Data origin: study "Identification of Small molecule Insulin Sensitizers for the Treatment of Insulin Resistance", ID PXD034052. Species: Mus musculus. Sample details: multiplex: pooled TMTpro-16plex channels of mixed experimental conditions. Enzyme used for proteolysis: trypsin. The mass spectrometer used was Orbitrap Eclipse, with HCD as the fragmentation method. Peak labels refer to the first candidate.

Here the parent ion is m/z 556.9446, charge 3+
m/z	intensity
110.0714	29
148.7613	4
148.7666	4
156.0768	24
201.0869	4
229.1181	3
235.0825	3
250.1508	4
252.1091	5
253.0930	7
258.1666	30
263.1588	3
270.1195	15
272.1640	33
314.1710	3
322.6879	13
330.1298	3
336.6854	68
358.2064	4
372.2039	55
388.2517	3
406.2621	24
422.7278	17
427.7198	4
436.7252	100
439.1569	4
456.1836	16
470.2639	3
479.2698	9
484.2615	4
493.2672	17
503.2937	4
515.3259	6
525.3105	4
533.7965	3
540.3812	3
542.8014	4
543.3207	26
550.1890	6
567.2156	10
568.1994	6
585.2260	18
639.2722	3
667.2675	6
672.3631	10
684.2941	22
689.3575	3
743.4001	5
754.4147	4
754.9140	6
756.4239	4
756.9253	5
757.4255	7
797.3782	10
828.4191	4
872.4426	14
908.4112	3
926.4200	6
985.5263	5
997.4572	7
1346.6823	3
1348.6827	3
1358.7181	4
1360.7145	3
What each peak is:
- 156.08: y1+
- 270.12: y2+
- 456.18: y4+
- 585.23: y5+
- 684.29: y6+
- 797.38: y7+
- 926.42: y8+
- 997.46: y9+
- 406.26: b1+
- 543.32: b2+
- 272.16: b2++
- 672.36: b3+
- 336.69: b3++
- 743.40: b4+
- 372.20: b4++
- 872.44: b5+
- 436.73: b5++
- 985.53: b6+
- 493.27: b6++
- 542.80: b7++
- 252.11: y2-H2O+
- 253.09: y2-NH3+
- 439.16: y4-NH3+
- 567.22: y5-H2O+
- 568.20: y5-NH3+
- 667.27: y6-NH3+
- 908.41: y8-H2O+
- 525.31: b2-H2O+
- 263.16: b2-H2O++
- 427.72: b5-H2O++
- 484.26: b6-H2O++
- 533.80: b7-H2O++
- 515.33: a2+
- 201.09: int(EA)
- 229.12: int(VE)
- 314.17: int(AEI)
- 330.13: int(EAE)
- 110.07: Imm-H
Putative peptide: [TMTpro]-THEAEIVEGENH (99%)
PTMs: a TMTpro tag on the N-terminus; Precursor error: +2.6 ppm; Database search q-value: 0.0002; Protein match: Filamin-A (Flna, Q8BTM8); Protein positions: 2185-2196; Observed mass: 1667.812 Da; Cleavage: one end was not made by the enzyme